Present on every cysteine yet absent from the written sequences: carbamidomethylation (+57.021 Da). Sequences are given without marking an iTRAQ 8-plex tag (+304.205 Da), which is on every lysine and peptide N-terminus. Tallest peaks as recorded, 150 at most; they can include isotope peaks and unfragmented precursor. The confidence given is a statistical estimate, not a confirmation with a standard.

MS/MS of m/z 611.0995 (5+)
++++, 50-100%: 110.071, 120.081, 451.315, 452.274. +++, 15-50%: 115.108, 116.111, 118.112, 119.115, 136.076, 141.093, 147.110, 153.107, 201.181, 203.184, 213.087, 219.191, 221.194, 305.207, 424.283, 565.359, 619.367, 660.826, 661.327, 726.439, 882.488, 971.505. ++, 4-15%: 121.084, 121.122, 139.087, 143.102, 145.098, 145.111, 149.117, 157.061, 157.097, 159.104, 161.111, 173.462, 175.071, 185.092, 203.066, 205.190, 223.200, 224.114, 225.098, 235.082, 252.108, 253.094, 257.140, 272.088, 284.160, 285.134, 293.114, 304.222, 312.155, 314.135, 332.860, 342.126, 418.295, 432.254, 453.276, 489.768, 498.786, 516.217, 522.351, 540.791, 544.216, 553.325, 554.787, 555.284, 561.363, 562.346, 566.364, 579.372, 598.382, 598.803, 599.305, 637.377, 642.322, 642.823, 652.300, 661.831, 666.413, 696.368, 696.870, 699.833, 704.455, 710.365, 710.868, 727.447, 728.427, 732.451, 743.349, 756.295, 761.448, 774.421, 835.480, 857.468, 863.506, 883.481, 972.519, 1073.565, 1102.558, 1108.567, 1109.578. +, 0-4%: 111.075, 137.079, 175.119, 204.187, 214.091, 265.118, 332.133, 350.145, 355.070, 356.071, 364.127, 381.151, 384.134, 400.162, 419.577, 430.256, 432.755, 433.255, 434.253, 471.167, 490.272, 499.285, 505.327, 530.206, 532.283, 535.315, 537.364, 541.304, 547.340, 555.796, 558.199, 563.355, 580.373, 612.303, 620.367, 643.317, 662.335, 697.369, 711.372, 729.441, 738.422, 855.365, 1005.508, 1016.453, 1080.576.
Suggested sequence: FIYENHPDVFSDSSMDHFQK, 0.99
Chemical formula: C124[13C]14H199N33[15N]2O41S | Theoretical neutral mass: 3050.4694 Da | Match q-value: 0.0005 | Source protein: Myozenin-1 (MYOZ1, Q4PS85) | Organism: Sus scrofa | Observed mass: 3050.461 Da
Fragment ions: 110.071 = H immonium, 111.075 = H immonium M+1, 115.108 = tag reporter, 116.111 = tag reporter, 118.112 = tag reporter, 119.115 = tag reporter, 121.122 = tag reporter, 136.076 = Y immonium, 137.079 = Y immonium M+1, 157.061 = internal SS-H2O, 175.071 = internal SS, 185.092 = internal PD-CO, 203.066 = internal SD, 213.087 = internal PD, 214.091 = internal PD M+1, 224.114 = internal NH-CO, 225.098 = internal DH-CO, 252.108 = internal NH, 253.094 = internal DH, 257.140 = internal HF-CO, 265.118 = internal YE-CO, 285.134 = internal HF, 293.114 = internal YE, 312.155 = internal PDV, 350.145 = internal HPD, 381.151 = internal ENH, 384.134 = internal MDH, 400.162 = internal DHF, 424.283 = a1+, 432.254 = y4++, 432.755 = y4++ M+1, 433.255 = y4++ M+2, 451.315 = y1+, 452.274 = b1+, 453.276 = b1+ M+1, 471.167 = internal SMDH, 489.768 = y5++, 490.272 = y5++ M+1, 537.364 = a2+, 544.216 = internal YENH, 554.787 = b6++, 555.284 = b6++ M+1, 561.363 = y2-H2O+, 562.346 = y2-NH3+, 563.355 = y2-NH3+ M+1, 565.359 = b2+, 566.364 = b2+ M+1, 579.372 = y2+, 580.373 = y2+ M+1, 598.803 = y7++, 599.305 = y7++ M+1, 642.322 = y8++, 642.823 = y8++ M+1, 660.826 = b8++, 661.327 = b8++ M+1, 661.831 = b8++ M+2, 662.335 = b8++ M+3, 699.833 = y9++, 710.365 = b9++, 710.868 = b9++ M+1, 711.372 = b9++ M+2, 726.439 = y3+, 727.447 = y3+ M+1, 728.427 = b3+, 743.349 = y10++, 857.468 = b4+, 863.506 = y4+, 971.505 = b5+, 1080.576 = a6+, 1108.567 = b6+, 1109.578 = b6+ M+1

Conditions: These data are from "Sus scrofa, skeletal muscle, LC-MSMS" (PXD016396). Origin (species): Sus scrofa domesticus. Proteolysis was carried out with trypsin. Mass spectrometer: Orbitrap Fusion. Fragmentation method: HCD.